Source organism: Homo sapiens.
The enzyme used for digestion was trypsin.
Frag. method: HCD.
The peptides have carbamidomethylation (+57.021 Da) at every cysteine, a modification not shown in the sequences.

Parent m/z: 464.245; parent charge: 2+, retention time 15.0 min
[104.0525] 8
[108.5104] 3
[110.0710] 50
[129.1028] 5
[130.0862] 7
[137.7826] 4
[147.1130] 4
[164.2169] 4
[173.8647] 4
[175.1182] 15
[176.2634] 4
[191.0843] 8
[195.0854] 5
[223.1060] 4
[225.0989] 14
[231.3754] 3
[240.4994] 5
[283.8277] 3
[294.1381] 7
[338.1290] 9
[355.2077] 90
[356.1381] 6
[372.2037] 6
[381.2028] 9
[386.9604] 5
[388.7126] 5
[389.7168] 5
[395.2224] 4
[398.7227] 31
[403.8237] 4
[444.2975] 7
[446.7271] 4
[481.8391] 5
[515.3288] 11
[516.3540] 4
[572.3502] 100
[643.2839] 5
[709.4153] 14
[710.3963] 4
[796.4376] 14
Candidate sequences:
* MSHGAGLVR | 0.99
PTMs: none | Elemental formula: C38H66N14O11S | Monoisotopic mass: 926.4756 Da | Intensity explained: 77% | Cleavages seen: 6 of 8 | Measured neutral mass: 926.475 Da | Order not shown by the fragments: G6-V8
What each peak is: {"immonium M": 104.0525, "immonium H": 110.0710, "y(1)": 175.1182, "a(2)": 191.0843, "internal-HG": 195.0854, "internal-SH": 225.0989, "b(3)-H2O": 338.1290, "y(7) 2+": 355.2077, "b(3)": 356.1381, "y(8)-H2O 2+": 389.7168, "y(8) 2+": 398.7227, "y(4)": 444.2975, "y(5)": 515.3288, "y(6)": 572.3502, "y(7)": 709.4153, "y(8)": 796.4376}